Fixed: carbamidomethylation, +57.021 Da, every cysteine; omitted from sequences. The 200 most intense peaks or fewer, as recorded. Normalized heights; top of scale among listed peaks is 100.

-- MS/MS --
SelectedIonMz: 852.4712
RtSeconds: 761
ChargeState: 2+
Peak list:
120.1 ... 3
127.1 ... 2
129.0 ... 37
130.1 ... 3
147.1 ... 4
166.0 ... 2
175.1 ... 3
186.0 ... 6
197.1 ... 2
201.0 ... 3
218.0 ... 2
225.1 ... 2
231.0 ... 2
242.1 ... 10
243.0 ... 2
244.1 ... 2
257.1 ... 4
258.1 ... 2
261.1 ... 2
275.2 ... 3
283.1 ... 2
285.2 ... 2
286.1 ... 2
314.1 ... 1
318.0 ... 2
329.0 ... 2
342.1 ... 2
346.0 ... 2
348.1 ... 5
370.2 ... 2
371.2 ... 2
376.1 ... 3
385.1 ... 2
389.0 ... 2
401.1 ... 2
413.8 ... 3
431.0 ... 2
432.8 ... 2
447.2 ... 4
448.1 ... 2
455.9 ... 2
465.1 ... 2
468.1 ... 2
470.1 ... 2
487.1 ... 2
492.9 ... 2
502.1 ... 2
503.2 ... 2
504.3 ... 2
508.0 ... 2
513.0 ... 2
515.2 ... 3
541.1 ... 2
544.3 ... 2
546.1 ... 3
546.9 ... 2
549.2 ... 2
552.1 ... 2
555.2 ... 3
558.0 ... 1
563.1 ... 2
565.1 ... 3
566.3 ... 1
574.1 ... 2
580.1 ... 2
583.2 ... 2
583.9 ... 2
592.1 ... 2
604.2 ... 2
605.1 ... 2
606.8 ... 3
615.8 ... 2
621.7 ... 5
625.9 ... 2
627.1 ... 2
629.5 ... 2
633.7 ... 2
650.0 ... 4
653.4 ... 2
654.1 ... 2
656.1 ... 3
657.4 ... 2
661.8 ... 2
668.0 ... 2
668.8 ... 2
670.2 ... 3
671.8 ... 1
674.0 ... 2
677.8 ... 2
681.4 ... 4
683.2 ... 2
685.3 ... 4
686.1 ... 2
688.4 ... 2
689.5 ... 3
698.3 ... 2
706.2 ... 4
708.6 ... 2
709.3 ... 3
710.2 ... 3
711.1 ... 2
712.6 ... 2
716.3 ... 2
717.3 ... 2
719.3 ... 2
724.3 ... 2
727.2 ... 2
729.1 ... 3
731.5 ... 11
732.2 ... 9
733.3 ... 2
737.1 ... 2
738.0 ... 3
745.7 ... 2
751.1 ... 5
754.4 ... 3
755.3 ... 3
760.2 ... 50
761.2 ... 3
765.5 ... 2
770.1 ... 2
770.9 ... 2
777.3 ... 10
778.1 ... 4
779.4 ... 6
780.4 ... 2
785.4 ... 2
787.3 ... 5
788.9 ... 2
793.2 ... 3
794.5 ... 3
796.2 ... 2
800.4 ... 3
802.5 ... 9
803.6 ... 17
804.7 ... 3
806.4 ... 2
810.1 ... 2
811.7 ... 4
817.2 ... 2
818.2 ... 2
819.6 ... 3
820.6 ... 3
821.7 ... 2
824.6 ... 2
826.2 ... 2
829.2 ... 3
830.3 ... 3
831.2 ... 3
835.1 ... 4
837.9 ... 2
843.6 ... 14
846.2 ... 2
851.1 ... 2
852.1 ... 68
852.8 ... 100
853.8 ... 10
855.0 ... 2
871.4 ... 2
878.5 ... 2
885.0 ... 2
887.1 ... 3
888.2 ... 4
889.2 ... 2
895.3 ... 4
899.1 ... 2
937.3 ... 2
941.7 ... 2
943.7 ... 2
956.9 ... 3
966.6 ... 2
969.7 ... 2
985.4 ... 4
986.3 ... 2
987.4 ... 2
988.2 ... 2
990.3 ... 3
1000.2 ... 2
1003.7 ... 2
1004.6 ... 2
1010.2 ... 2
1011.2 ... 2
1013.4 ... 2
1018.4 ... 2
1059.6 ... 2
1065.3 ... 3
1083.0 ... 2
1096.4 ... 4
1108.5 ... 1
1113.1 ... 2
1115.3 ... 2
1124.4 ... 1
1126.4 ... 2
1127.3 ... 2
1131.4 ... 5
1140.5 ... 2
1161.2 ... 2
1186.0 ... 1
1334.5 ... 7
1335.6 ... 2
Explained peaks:
- 147.1: y1
- 261.1: y2
- 348.1: y3
- 447.2: y4
- 709.3: y6
- 1124.4: y10
- 1334.5: y12
- 732.2: y13++
- 242.1: b2
- 370.2: b3
- 779.4: b14++
- 129.0: y1-H2O
- 225.1: b2-NH3
- 843.6: precursor-H2O++
- 1335.6: y12 isotope
Proposed peptide: LKKPINDADYVVSNK
How sure: very strong, 99%
Modified residues: none
Theoretical neutral mass: 1702.9254 Da
Precursor mass error: +1.4 ppm
Backbone bonds with an ion: 8 of 14
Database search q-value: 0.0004
Protein's organism: Drosophila melanogaster

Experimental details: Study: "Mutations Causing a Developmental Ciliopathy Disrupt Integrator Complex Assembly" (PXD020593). Species listed for the study: Drosophila melanogaster and Homo sapiens. Nuclear extracts, anti-FLAG agarose immunoprecipitation, S-Trap digestion with trypsin; nanoLC-MS/MS on C18 PepMap column, Orbitrap Fusion, positive mode top-speed DDA with ion-trap CID MS/MS, label free. The sample: strain: S2. enzyme=trypsin. MS instrument: Orbitrap Fusion. Fragments were measured at unit resolution, so match them within 0.5 m/z.